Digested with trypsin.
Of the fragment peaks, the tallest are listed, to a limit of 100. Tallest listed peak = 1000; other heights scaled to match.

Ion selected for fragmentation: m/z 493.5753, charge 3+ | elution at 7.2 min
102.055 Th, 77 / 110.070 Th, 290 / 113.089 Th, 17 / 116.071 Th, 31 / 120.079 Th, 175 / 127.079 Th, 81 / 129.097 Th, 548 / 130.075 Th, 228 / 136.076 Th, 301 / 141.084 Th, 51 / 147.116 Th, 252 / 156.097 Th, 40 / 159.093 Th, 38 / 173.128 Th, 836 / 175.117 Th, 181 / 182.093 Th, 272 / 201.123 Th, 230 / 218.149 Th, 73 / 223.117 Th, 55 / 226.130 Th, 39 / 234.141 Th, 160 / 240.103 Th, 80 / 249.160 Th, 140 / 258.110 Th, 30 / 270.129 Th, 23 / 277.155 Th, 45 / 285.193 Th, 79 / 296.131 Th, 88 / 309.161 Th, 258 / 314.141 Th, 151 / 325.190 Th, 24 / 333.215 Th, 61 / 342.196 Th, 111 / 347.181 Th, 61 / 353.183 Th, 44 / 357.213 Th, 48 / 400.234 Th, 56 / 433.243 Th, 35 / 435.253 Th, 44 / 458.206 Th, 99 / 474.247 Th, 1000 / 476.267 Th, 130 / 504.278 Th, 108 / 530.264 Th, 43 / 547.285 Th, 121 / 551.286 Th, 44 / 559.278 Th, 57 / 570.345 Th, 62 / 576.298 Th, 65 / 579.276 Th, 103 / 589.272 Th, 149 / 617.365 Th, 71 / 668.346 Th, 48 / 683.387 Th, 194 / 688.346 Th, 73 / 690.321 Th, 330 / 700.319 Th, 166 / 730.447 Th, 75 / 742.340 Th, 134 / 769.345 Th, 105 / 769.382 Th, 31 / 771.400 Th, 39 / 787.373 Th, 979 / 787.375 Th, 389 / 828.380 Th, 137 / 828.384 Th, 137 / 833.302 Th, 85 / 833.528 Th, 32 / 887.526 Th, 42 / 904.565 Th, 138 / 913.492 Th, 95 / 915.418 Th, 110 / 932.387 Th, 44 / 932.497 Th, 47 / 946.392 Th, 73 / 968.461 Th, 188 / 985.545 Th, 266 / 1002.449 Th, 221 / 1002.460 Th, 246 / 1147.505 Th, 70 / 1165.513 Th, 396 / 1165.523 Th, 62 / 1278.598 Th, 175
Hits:
* SLIYSSHDQDVSK: high
Modifications: none
Elemental formula: C63H99N17O24
Precursor mass error: -0.6 ppm
Measured neutral mass: 1477.704 Da
Ions assigned: 333.215 = y3; 576.298 = y5; 828.384 = y7; 915.418 = y8; 1002.449 = y9; 1165.513 = y10; 1278.598 = y11; 201.123 = b2; 1147.505 = y10-H2O; 173.128 = a2; 110.070 = imm(H); 136.076 = imm(Y)